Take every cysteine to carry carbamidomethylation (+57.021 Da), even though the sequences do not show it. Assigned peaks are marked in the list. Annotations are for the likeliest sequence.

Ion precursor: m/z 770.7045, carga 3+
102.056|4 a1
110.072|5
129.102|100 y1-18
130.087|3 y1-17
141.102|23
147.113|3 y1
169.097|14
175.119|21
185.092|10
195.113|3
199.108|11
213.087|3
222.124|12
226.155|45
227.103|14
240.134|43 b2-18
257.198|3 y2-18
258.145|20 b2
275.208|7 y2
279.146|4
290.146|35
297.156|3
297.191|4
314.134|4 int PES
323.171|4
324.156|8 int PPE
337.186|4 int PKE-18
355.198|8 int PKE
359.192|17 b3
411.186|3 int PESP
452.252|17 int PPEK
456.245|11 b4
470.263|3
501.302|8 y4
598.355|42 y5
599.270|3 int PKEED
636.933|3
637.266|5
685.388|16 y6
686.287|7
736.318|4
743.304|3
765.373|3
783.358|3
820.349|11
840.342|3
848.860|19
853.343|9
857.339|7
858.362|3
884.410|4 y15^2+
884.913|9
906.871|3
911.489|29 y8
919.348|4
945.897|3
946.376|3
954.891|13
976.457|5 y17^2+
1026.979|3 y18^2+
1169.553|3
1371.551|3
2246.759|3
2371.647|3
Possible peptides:
  EKTPSPKEEDEEPESPPEKK	0.99
Theoretical neutral mass: 2309.0911 Da | Share of listed intensity explained: 52% | Bond coverage: 10 of 19 | From protein: Nuclear ubiquitous casein and cyclin-dependent kinase substrate 1 (NUCKS1, Q9H1E3) | Residues: 200-219 | Species: Homo sapiens

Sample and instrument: The sample under study is from Homo sapiens. Recorded for this sample: strain: SW480; material: cells; extract: cytoplasmic fraction; treatment: KP772; method: shotgun LC-MS/MS, Q Exactive. Digest: trypsin. Precursor fragmentation: HCD.